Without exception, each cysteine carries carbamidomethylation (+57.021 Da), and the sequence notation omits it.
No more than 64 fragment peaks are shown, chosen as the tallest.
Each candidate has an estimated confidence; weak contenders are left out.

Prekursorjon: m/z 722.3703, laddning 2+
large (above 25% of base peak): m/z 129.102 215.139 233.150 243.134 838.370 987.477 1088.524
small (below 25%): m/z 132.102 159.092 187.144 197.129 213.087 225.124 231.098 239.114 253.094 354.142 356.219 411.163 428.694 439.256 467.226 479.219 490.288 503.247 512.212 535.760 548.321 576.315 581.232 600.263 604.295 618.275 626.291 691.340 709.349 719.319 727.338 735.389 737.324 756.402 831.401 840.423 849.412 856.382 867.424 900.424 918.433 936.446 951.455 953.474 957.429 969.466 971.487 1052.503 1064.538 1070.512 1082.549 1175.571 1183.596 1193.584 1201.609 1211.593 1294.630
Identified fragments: y1 +L = 132.102, y2 +T = 233.150, y4 +KE = 490.288, y7 +GTS = 735.389, y9 +HD = 987.477, y10 +T = 1088.524, y11 +I = 1201.609, b2 +EI = 243.134, b3 +I = 356.219, b6 +THD = 709.349, b8 +GT = 867.424, b10 +SK = 1082.549, b11 +E = 1211.593, y9-H2O = 969.466, y10-H2O = 1070.512, y10-H2O++ = 535.760, y11-H2O = 1183.596, b2-H2O = 225.124, b4-H2O = 439.256, b5-H2O = 576.315, b6-H2O = 691.340, b8-H2O = 849.412, b9-H2O = 936.446, b10-H2O = 1064.538, b11-H2O = 1193.584, b12-H2O = 1294.630, a2 = 215.139, int ET-H2O = 213.087, int ET = 231.098, int TH = 239.114, int HD = 253.094, int THD = 354.142, int THDG = 411.163, int ITHD = 467.226
Best hit: EIITHDGTSKETL (prob. 0.99)
Chemical formula: C61H102N16O24; Mass error: +0.5 ppm; Intensity explained: 62%; Backbone bonds with an ion: 9 of 12; Observed mass: 1442.726 Da

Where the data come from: Sample from Caenorhabditis elegans. Sample details: strain: syp-4::ha(ie29); gfp::cosa-1(meIs8); genotype: HA-tagged SYP-4, GFP-tagged COSA-1; material: meiotic nuclei from germline; time: young adult (48 hours after L1); medium: peptone-enriched nematode growth medium with E. coli OP50; treatment: bait: anti-HA antibody (SYP-4::HA); extract: anti-HA immunoprecipitation, in-gel digestion. Enzyme: chymotrypsin.